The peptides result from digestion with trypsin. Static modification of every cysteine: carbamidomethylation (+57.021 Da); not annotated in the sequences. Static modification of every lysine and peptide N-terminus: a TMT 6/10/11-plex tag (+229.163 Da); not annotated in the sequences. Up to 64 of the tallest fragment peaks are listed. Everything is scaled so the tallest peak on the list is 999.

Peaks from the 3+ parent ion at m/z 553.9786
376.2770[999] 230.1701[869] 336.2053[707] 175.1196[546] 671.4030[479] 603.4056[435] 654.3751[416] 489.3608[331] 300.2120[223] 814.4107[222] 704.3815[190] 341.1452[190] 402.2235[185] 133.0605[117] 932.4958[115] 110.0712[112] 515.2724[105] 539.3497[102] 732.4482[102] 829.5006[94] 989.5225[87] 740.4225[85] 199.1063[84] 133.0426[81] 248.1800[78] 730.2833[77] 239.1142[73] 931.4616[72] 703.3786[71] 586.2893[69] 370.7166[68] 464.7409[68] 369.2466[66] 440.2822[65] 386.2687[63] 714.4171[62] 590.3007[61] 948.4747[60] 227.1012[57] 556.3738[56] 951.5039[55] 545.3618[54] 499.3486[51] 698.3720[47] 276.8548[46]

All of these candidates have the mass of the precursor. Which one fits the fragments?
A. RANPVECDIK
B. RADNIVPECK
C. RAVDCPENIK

(C)

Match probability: 99%
Labelled peaks: 376.2770 y1, 489.3608 y2, 603.4056 y3, 732.4482 y4, 829.5006 y5, 989.5225 y6, 386.2687 b1, 556.3738 b3, 671.4030 b4, 336.2053 b4 2+, 464.7409 b6 2+, 586.2893 b8 2+, 440.2822 b2-NH3, 539.3497 b3-NH3, 654.3751 b4-NH3, 814.4107 b5-NH3, 199.1063 internal PE-CO, 227.1012 internal PE, 341.1452 internal PEN, 133.0426 immonium C(cam), 230.1701 cleaved tag